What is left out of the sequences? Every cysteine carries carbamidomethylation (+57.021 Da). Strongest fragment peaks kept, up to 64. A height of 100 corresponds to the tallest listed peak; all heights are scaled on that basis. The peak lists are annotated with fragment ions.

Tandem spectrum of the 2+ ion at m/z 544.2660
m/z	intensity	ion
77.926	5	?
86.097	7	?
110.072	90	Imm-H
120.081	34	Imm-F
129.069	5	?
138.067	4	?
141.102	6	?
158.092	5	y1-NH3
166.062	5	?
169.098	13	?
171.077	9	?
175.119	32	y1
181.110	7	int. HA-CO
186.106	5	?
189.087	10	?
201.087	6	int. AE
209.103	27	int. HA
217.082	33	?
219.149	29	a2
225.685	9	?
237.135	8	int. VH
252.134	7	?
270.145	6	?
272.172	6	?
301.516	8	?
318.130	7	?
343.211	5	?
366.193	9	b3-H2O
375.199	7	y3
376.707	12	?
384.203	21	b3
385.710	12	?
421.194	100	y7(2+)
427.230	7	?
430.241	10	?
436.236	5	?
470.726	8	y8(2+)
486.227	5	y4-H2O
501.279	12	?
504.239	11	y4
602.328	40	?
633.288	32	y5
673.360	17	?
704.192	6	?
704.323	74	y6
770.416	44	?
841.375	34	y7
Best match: FVHAEEAER (99%)
Molecular formula: C47H70N14O16
Error: +7.4 ppm
Matched intensity: 63%
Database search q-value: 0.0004
Protein match: Enoyl-CoA hydratase/isomerase family protein (OGH68_08010, A0ABY6I363)
Location: 185-193
Observed mass: 1086.517 Da
Residues the ladder does not order: A7-E8

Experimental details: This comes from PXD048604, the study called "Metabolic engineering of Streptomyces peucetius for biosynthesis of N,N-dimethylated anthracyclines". Taxonomy: Streptomyces peucetius subsp. caesius. Peptides were generated by digestion with trypsin. The spectra come from Q Exactive HF, and fragmentation was by HCD.